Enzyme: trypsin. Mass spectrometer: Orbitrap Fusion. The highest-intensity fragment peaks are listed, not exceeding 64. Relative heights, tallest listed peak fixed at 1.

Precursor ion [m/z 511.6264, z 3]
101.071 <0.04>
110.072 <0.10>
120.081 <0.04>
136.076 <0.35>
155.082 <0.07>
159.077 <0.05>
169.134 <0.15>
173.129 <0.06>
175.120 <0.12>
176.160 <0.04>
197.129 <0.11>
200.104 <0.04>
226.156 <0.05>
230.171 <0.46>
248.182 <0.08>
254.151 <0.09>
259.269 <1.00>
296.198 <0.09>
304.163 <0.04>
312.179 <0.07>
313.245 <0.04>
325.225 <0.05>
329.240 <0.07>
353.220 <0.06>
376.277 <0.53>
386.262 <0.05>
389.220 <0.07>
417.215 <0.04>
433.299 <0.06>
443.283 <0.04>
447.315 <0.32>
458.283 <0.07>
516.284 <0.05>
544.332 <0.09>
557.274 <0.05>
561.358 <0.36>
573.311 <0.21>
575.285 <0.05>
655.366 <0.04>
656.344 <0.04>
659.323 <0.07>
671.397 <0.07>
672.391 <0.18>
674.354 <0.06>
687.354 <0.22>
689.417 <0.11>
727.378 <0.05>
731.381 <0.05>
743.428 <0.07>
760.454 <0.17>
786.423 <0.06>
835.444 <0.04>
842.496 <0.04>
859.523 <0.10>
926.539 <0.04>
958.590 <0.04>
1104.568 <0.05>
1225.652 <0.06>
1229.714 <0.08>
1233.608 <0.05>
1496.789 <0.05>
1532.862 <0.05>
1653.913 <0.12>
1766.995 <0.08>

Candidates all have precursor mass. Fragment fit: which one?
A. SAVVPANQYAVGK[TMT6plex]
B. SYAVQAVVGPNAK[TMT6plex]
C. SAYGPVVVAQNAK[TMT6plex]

Candidate C, SAYGPVVVAQNAK[TMT6plex].

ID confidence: very strong
Annotated peaks:
376.277 y1
447.315 y2
561.358 y3
689.417 y4
760.454 y5
859.523 y6
958.590 y7
159.077 b2
575.285 b6
674.354 b7
544.332 y3-NH3
672.391 y4-NH3
743.428 y5-NH3
842.496 y6-NH3
557.274 b6-H2O
656.344 b7-H2O
1532.862 precursor
254.151 int. GPV
296.198 int. PVV
353.220 int. GPVV
417.215 int. YGPV
101.071 immonium Q
136.076 immonium Y
230.171 intact tag